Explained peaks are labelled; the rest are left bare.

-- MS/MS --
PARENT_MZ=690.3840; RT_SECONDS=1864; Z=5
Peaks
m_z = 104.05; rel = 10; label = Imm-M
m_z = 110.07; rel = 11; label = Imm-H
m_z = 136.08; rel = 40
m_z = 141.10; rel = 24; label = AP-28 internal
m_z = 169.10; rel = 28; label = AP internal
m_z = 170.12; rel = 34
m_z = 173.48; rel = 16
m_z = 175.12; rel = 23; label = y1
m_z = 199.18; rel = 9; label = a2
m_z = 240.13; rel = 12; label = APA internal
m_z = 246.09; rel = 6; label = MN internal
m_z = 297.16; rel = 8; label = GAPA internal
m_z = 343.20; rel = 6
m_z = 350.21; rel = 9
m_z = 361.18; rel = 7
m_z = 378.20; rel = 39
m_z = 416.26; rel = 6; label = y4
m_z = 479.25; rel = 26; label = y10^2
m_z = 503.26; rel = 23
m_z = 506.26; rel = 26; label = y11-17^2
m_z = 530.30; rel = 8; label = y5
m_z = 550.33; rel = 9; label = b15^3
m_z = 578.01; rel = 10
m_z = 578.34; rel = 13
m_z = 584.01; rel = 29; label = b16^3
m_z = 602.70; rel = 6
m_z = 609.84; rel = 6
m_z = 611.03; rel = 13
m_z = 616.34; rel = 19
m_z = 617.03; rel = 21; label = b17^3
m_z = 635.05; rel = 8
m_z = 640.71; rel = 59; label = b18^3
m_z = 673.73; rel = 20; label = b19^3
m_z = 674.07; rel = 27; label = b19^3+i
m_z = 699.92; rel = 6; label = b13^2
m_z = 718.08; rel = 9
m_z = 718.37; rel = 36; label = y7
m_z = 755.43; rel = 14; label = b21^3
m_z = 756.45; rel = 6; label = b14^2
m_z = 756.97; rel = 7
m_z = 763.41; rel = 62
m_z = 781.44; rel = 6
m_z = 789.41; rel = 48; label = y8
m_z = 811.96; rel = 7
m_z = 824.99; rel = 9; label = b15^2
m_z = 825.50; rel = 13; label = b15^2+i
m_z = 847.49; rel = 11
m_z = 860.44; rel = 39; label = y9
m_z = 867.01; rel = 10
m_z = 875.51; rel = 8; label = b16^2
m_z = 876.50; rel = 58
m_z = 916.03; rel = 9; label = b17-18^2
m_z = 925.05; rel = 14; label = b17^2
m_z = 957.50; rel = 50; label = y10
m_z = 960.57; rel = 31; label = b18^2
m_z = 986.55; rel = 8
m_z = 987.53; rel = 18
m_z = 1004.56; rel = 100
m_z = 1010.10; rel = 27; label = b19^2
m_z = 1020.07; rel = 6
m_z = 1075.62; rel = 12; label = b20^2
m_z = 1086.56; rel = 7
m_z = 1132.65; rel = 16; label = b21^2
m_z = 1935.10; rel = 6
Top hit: LLAHVRPPVSK(hib)GGLHTVAVMNVGAPAAGMNAAVR - 25%

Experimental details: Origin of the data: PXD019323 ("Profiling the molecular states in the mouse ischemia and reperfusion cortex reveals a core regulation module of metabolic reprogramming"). The biological source of the sample is Mus musculus. enzyme=trypsin. Mass spectrometer Q Exactive Plus, fragmentation HCD.